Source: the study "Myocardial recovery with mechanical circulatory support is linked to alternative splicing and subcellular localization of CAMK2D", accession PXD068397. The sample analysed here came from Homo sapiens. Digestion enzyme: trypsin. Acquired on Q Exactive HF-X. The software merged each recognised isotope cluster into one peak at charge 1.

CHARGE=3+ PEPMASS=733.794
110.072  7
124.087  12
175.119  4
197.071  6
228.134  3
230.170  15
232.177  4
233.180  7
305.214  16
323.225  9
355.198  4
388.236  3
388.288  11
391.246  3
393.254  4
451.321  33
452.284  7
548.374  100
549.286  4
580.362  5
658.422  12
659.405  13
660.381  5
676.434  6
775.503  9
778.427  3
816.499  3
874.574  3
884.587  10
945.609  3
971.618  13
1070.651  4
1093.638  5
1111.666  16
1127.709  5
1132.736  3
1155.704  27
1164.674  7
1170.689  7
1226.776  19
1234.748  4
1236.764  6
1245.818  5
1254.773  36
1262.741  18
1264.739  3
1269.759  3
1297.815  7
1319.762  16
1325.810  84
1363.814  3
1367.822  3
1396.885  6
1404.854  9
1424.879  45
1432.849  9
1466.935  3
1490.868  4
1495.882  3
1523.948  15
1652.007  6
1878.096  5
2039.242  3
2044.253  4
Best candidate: (tmtpro)-FK(tmtpro)SPSVAVVQPK(tmtpro)
Conf.: almost certain
Molecular formula: C84[13C]21H174N18[15N]6O25
Cleavages seen: 10 of 11
Taxon: Homo sapiens
Peak identities: 451.32: y1 | 548.37: y2 | 676.43: y3 | 775.50: y4 | 874.57: y5 | 945.61: y6 | 452.28: b1 | 884.59: b2 | 971.62: b3 | 1155.70: b5 | 1254.77: b6 | 1325.81: b7 | 1424.88: b8 | 1523.95: b9 | 1652.01: b10 | 658.42: y3-H2O | 659.41: y3-NH3 | 1236.76: b6-H2O | 1127.71: a5 | 1226.78: a6 | 1297.82: a7 | 1396.89: a8 | 228.13: internal-VQ | 355.20: internal-PSVA | 305.21: intact tag